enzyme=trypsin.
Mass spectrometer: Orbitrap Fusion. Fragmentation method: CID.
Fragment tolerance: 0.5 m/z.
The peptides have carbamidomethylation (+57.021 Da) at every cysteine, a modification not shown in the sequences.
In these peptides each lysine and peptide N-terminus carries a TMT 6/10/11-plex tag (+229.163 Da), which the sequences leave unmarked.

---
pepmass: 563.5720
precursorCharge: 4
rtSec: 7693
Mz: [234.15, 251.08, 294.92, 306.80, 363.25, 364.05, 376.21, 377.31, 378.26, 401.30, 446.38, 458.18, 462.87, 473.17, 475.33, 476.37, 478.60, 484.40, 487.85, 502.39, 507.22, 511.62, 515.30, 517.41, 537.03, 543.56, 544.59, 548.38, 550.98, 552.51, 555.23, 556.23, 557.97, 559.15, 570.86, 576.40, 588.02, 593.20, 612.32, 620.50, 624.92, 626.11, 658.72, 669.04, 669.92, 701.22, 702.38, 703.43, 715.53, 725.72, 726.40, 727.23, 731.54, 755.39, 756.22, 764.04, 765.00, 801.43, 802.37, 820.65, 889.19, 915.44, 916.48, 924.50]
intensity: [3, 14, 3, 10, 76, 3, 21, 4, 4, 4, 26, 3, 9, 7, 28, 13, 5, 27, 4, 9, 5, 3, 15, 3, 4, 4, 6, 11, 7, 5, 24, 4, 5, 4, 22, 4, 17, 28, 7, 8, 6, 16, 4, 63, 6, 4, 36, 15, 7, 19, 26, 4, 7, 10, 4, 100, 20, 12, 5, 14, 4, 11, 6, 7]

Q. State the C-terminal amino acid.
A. Lysine, K.

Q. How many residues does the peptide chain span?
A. 15 residues in total.

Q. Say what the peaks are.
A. 764.04 = b11++ | 363.25 = y4++ | 669.04 = y9++ | 702.38 = b4 | 593.20 = b13+++ | 475.33 = y2 | 484.40 = y10+++ | 446.38 = y9+++ | 726.40 = y10++ | 555.23 = b3 | 570.86 = y7++ | 376.21 = y1 | 626.11 = b14+++ | 703.43 = b4 iso1 | 820.65 = b12++ | 801.43 = b5 | 915.44 = b6 | 755.39 = b11-NH3++ or b11-H2O++ | 306.80 = y3++ | 502.39 = y6++ | 620.50 = y8++ | 612.32 = y3 | 916.48 = b6 iso1 | 624.92 = b9++ | 802.37 = b5 iso1 | 377.31 = y1 iso1

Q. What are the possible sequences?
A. LPDFVNPVHYDLHVK - 0.99

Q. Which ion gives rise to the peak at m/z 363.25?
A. m/z 363.25 is due to y4++, that is, the last 4 residues (LHVK), charge 2+.